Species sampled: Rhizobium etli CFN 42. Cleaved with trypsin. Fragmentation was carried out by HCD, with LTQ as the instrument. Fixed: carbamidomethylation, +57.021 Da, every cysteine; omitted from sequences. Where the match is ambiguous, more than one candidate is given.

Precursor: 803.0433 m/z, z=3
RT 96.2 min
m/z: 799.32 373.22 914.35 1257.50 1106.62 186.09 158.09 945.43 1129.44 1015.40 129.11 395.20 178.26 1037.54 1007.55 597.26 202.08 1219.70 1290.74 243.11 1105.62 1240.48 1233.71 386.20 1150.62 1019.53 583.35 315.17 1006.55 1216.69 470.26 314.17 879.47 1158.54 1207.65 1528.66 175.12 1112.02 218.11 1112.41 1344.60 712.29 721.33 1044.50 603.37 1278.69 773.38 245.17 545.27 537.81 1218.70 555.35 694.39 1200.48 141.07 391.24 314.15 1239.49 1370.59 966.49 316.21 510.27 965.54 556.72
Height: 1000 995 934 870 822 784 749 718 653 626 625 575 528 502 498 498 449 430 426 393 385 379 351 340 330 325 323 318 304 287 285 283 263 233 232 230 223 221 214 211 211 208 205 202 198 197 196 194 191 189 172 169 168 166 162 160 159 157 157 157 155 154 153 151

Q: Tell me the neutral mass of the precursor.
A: Taking the proton mass 1.00728 off the m/z and then multiplying by 3 gives 2406.108 Da.

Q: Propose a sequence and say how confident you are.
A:
  NAGATLTHISAIGANTDSDSDYGR (99%)

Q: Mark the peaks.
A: 175.12 [y(1)+ +R] | 395.20 [y(3)+ +YG] | 597.26 [y(5)+ +SD] | 712.29 [y(6)+ +D] | 799.32 [y(7)+ +S] | 914.35 [y(8)+ +D] | 1015.40 [y(9)+ +T] | 1129.44 [y(10)+ +N] | 1200.48 [y(11)+ +A] | 1257.50 [y(12)+ +G] | 1370.59 [y(13)+ +I] | 1528.66 [y(15)+ +SA] | 186.09 [b(2)+ +NA] | 243.11 [b(3)+ +G] | 314.15 [b(4)+ +A] | 879.47 [b(9)+] | 966.49 [b(10)+ +S] | 1037.54 [b(11)+ +A] | 1150.62 [b(12)+ +I] | 1207.65 [b(13)+ +G] | 1278.69 [b(14)+ +A] | 1112.41 [y(10)-NH3+] | 1239.49 [y(12)-H2O+] | 1240.48 [y(12)-NH3+] | 510.27 [b(6)-H2O+] | 1019.53 [b(11)-H2O+] | 158.09 [a(2)+]